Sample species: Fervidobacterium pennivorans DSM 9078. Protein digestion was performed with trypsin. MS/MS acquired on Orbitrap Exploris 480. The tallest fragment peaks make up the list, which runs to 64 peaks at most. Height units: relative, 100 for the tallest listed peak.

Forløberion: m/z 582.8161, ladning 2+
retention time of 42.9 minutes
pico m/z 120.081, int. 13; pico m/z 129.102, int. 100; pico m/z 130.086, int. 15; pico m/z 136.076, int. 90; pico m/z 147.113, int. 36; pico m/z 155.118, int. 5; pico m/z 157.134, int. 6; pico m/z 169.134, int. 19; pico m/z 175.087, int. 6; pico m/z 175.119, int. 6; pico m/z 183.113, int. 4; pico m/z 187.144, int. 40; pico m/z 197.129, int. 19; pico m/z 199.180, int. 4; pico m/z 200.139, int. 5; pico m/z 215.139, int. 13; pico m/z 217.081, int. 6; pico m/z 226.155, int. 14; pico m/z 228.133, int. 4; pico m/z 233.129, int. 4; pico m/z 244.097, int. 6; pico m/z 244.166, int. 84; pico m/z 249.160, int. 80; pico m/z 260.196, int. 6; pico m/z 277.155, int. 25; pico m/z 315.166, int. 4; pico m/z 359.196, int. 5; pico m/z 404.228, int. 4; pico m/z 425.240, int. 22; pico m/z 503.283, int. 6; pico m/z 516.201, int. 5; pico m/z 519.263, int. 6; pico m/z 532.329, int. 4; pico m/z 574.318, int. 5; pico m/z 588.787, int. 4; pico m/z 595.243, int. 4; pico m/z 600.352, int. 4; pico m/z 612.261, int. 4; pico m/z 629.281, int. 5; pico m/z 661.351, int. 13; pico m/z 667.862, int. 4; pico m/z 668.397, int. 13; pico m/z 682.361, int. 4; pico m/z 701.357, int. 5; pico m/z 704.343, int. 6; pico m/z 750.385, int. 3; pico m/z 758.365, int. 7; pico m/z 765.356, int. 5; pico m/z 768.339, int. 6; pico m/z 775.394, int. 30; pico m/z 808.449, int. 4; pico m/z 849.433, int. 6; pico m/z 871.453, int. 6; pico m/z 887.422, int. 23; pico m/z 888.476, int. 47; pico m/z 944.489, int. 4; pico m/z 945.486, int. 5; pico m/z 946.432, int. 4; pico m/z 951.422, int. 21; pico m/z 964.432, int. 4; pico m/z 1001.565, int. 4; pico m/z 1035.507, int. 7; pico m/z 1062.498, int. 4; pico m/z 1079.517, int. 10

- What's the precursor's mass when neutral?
  Multiplying (m/z − 1.00728) by 2 gives a neutral mass of 1163.618 Da.

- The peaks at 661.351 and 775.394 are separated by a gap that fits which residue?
  Observed 114.043, residue mass 114.043, matched to asparagine (N).

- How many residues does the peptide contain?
  Length: 10 residues.

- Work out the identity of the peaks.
  - y1, 147.113
- y2, 260.196
- y4, 503.283
- y5, 574.318
- y6, 661.351
- y7, 775.394
- y8, 888.476
- y9, 1001.565
- b2, 277.155
- y1-H2O, 129.102
- y1-NH3, 130.086
- y7-NH3, 758.365
- y8-NH3, 871.453
- b8-H2O, 887.422
- a2, 249.160
- int IN-CO, 200.139
- int IN, 228.133
- int INS, 315.166
- imm. Y, 136.076

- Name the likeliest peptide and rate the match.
  1) YIINSANEIK [secure, 99%]

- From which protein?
  Nucleotide sugar dehydrogenase (Ferpe_0090, H9U9Q9), residues 107 to 116.

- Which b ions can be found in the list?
  b2.

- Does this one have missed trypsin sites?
  None.

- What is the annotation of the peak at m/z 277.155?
  The peak at m/z 277.155 comes from b2, that is, the first 2 residues (YI), charge 1+.